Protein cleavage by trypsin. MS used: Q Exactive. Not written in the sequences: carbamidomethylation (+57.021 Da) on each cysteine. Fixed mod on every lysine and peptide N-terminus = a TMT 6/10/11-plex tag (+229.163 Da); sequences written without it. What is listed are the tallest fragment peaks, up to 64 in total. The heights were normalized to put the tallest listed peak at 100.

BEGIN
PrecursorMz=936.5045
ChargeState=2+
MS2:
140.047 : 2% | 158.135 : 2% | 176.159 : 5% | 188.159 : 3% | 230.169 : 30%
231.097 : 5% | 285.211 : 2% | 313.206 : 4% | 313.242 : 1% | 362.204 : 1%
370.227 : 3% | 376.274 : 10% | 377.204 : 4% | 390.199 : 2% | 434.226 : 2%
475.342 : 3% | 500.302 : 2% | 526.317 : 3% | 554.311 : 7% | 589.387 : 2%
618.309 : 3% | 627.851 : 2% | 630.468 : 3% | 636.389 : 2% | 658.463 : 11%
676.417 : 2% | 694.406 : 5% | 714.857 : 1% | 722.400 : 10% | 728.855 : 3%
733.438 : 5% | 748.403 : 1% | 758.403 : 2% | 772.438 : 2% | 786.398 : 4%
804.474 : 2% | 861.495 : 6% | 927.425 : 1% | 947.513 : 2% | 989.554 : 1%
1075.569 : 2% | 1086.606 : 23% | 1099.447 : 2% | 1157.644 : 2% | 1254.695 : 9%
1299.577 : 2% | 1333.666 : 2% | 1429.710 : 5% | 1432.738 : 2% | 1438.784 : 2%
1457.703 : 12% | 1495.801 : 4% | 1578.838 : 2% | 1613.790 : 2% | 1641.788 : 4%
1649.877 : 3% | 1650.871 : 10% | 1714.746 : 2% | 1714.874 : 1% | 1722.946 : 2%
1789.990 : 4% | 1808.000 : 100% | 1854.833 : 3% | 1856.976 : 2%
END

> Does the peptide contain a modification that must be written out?
Yes, specifically oxidation on M1.

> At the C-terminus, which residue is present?
Lysine (K).

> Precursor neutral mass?
1870.994 Da, found by subtracting 1.00728 from the m/z and multiplying the difference by 2.

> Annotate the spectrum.
376.274,y1 +K
475.342,y2 +V
589.387,y3 +N
676.417,y4 +S
733.438,y5 +G
804.474,y6 +A
861.495,y7 +G
989.554,y8 +Q
1086.606,y9 +P
1157.644,y10 +A
1254.695,y11 +P
627.851,y11^2
1438.784,y13 +PS
1495.801,y14 +G
748.403,y14^2
377.204,b1 +M[+15.9949]
434.226,b2 +G
618.309,b4 +PS
786.398,b6 +PA
370.227,b2-CH4SO
554.311,b4-CH4SO
722.400,b6-CH4SO
947.513,b8-CH4SO
1075.569,b10-CH4SO
1333.666,b13-CH4SO
1432.738,b14-CH4SO
758.403,a6
230.169,whole tag

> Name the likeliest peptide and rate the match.
  M[+15.9949]GPSPAPQGAGSNVK [0.99]